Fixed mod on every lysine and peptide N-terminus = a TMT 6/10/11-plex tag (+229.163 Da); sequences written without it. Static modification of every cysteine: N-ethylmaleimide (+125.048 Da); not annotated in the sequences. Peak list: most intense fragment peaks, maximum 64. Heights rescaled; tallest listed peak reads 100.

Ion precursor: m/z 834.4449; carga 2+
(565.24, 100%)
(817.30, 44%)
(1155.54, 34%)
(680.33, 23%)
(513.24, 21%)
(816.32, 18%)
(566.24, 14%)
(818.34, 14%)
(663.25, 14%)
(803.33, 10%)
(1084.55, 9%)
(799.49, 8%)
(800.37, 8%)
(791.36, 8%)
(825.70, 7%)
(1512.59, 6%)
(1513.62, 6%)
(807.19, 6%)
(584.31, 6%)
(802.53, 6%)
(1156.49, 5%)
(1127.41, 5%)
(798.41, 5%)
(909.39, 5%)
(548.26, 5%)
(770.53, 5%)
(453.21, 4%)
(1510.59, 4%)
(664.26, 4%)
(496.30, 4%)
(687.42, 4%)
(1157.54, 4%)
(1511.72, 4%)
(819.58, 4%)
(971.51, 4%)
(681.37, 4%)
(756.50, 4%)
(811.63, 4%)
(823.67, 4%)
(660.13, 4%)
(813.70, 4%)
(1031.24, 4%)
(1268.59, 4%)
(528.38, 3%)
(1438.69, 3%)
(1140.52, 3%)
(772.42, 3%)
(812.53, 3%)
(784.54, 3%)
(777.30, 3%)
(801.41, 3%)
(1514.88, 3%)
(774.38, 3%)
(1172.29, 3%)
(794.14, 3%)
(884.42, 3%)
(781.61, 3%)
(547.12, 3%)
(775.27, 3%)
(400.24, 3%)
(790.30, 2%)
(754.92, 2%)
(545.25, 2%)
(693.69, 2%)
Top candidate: GLQCQSLAPPSGR
How sure: 99%
PTMs: only the fixed ones
Elemental formula: C68[13C]4H119N20[15N]O22S
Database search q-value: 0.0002
Measured neutral mass: 1666.875 Da
Fragment assignments: 1155.54 b8, 680.33 y7-NH3, 513.24 y5, 1084.55 b7, 584.31 y6, 1156.49 b8 isotope, 496.30 y5-NH3, 971.51 b6, 681.37 y7-NH3 isotope, 756.50 b4, 1268.59 y11, 528.38 b3, 1140.52 y10, 784.54 y8, 884.42 b5, 400.24 b2

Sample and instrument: The sample is from Mus musculus. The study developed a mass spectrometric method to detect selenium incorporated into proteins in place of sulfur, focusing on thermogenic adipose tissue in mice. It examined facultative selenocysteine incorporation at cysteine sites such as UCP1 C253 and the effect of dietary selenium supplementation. Protease: trypsin. Precursors were fragmented using CID; instrument: LTQ Orbitrap Velos. MS2 resolution: low (0.5 m/z tolerance).